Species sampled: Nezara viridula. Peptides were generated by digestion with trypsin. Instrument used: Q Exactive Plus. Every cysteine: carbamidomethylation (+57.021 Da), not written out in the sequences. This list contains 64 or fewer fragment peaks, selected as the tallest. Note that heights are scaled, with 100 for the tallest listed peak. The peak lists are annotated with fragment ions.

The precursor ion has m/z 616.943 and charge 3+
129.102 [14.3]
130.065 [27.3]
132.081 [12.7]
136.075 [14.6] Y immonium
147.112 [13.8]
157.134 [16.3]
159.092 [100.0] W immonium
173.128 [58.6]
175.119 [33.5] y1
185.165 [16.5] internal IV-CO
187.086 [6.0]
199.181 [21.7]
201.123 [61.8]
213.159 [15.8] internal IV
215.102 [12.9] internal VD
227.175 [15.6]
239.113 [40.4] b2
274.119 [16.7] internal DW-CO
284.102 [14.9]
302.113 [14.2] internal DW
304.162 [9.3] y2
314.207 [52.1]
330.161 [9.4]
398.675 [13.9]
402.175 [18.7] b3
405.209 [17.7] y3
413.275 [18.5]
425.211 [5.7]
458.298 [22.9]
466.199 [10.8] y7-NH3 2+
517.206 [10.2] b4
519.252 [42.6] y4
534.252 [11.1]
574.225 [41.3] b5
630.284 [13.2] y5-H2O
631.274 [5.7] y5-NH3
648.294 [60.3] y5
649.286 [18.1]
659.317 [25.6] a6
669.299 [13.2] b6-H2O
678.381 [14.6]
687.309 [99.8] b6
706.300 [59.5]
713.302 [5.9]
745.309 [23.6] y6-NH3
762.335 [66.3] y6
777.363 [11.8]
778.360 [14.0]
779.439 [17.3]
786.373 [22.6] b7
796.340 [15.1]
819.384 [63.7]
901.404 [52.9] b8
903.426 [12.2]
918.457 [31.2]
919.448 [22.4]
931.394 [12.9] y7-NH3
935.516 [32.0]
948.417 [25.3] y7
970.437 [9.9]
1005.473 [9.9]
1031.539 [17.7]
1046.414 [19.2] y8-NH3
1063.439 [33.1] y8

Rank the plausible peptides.
- THYDGIVDWNENTER: 99%
Likely co-fragmented peptide: HSSLCQTVGVTGYPTIK [z=3] - y1 147.11, b4 425.21, y4 458.30, y6 678.38, b6 713.30, y9 935.52, b9 970.44